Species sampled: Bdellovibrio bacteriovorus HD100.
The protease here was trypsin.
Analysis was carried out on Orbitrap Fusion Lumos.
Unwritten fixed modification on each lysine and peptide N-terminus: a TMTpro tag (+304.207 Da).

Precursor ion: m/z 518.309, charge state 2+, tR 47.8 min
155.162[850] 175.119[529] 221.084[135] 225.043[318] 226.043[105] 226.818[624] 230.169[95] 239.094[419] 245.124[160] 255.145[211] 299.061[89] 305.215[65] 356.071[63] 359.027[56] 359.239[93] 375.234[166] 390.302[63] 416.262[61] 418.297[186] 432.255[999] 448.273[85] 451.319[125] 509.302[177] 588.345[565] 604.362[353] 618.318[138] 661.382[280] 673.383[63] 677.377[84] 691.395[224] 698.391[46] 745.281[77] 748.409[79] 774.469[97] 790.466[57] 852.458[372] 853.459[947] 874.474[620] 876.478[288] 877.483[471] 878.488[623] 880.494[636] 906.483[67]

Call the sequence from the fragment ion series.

A precursor at m/z 518.309 with charge 2+ means a neutral mass of 1034.603 Da.

We read the y series from the C-terminus, starting from water plus a proton (19.018):
y1 175.119: +156.101 = R
y3 375.234: +200.115 = perhaps L/I + S, or T + V (order unknown)
y4 432.255: +57.021 = G
y(n) 618.318: +186.063 = perhaps W, or A + D, or E + G (order unknown)
The gap from the last y ion to the whole peptide (MH+) is 417.29, which corresponds to L/I with the terminal +304.21

Here is the b series, read from the N-terminus and starting from a proton (1.007):
b1 418.297: +417.290 = L/I with the terminal +304.21
b(n) 604.362: +186.065 = perhaps W, or A + D, or E + G (order unknown)
b(n) 661.382: +57.020 = G
b(n) 774.469: +113.087 = L/I
Delta (MH+ - H2O - last b): 243.13 = perhaps R + S (order unknown)

The complement of y 175.119 lies 87.03 from b 774.469: S

Combined: L<gap 186.065>GLSR. These steps give only the mass of each gap. Mass does not tell L from I, so L stands for either.

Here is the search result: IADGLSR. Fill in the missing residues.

- AD: calculated 186.064, observed 186.065
Peptide mass: 1034.604 Da (calculated).

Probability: 0.90
Annotated peaks: 175.12 [y1] | 245.12 [y2-NH3] | 305.22 [whole tag] | 375.23 [y3] | 390.30 [a1] | 418.30 [b1] | 432.26 [y4] | 509.30 [prec-H2O++] | 604.36 [b3] | 618.32 [y6] | 661.38 [b4] | 774.47 [b5]